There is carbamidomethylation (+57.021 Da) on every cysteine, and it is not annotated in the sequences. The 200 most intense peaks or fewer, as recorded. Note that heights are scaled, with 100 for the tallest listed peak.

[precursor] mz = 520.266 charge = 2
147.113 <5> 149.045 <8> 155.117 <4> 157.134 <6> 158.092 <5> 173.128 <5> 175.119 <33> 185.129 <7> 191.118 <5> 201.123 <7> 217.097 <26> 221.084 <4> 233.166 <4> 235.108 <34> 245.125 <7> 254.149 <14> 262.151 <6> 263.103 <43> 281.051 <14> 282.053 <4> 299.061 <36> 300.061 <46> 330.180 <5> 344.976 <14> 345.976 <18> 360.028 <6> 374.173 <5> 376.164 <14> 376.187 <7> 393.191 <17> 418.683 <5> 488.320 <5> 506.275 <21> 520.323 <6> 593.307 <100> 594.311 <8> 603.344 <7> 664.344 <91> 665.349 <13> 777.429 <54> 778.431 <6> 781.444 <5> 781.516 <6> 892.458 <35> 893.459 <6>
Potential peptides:
- FDLASIMSR, probability 0.99
Molecular formula: C45H74N12O14S
Theoretical neutral mass: 1038.5168 Da
Cleavages seen: 8 of 8
Protein's organism: Cajanus cajan
Observed mass: 1038.517 Da
Residues the ladder does not order: none
Fragment matches: 157.134 = int LA-CO, 158.092 = y1-NH3, 173.128 = int SI-CO, 175.119 = y1, 185.129 = int LA, 201.123 = int SI, 235.108 = a2, 245.125 = y2-NH3, 262.151 = y2, 263.103 = b2, 376.164 = y3-NH3, 376.187 = b3, 393.191 = y3, 506.275 = y4, 593.307 = y5, 594.311 = y5 M+1, 664.344 = y6, 665.349 = y6 M+1, 777.429 = y7, 778.431 = y7 M+1, 892.458 = y8, 893.459 = y8 M+1

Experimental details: The sample originates from Cajanus cajan. Recorded for this sample: material: leaf. Proteolytic enzyme: trypsin. The measurements were made on Q Exactive HF.